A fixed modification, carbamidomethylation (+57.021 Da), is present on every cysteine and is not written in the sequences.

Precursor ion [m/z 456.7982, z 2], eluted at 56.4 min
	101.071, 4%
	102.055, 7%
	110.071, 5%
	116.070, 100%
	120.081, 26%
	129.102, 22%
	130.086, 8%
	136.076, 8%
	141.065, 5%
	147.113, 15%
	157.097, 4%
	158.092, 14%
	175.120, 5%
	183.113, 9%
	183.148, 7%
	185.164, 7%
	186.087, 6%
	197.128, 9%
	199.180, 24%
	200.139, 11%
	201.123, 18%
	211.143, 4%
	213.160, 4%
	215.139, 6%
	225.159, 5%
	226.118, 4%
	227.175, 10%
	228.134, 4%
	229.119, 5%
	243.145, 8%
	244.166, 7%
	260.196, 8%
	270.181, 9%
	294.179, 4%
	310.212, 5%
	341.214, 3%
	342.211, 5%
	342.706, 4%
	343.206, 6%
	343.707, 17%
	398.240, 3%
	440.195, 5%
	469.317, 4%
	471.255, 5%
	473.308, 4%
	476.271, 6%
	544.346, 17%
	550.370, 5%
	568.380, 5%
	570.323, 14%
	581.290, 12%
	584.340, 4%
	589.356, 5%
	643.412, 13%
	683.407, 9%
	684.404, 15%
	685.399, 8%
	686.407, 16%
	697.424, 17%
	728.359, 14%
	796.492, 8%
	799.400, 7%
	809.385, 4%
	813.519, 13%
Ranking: {"VGLVAGAVVK": "confident"}
Molecular formula: C42H77N11O11
Calculated monoisotopic mass: 911.5804 Da
Precursor error: +1.6 ppm
Intensity explained: 18%
Bond coverage: 6 of 9
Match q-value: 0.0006
Neutral mass: 911.582 Da
Residues the ladder does not order: G6-V9
Assignments: 147.113: y1, 473.308: y5, 544.346: y6, 643.412: y7, 813.519: y9, 157.097: b2, 270.181: b3, 130.086: y1-17, 796.492: y9-17, 129.102: a2

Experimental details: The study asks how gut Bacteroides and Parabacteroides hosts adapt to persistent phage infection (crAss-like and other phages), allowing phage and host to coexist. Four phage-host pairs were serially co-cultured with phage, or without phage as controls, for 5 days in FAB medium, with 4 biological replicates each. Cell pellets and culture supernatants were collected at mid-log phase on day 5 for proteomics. Digestion protease: trypsin. Setup: Orbitrap Exploris 480, HCD.